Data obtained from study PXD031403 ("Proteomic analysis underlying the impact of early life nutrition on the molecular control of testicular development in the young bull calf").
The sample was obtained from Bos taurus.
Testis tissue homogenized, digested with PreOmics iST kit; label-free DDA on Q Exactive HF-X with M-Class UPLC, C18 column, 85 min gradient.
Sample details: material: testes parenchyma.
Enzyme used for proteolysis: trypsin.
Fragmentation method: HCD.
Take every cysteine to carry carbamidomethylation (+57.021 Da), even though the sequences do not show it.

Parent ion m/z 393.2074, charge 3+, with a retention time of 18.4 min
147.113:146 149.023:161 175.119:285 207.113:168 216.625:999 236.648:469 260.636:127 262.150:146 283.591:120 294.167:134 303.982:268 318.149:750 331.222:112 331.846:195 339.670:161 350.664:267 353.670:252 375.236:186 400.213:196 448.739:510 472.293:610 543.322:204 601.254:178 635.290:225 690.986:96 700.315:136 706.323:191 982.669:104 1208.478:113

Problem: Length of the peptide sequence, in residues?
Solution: Number of residues: 10.

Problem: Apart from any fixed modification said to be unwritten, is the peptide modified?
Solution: No, there is none to report.

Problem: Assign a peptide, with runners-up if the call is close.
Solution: HRPEDAPLSR
Estimated probability: 99%
Other candidates: none

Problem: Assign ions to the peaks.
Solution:
175.119: y(1) +R
262.150: y(2) +S
375.236: y(3) +L
472.293: y(4) +P
236.648: y(4)^2+
543.322: y(5) +A
294.167: b(2) +HR
260.636: b(4)^2+ +PE
635.290: b(5) +D
318.149: b(5)^2+
706.323: b(6) +A
353.670: b(6)^2+

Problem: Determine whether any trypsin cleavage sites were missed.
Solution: There are none.

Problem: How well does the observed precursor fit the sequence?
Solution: The calculated m/z is 393.2073, so the error is +0.3 ppm.

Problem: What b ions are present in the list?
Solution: b2, b4, b5 and b6.

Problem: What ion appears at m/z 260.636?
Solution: mz=260.636; ion=b(4)^2+; description=the first 4 residues (HRPE), charge 2+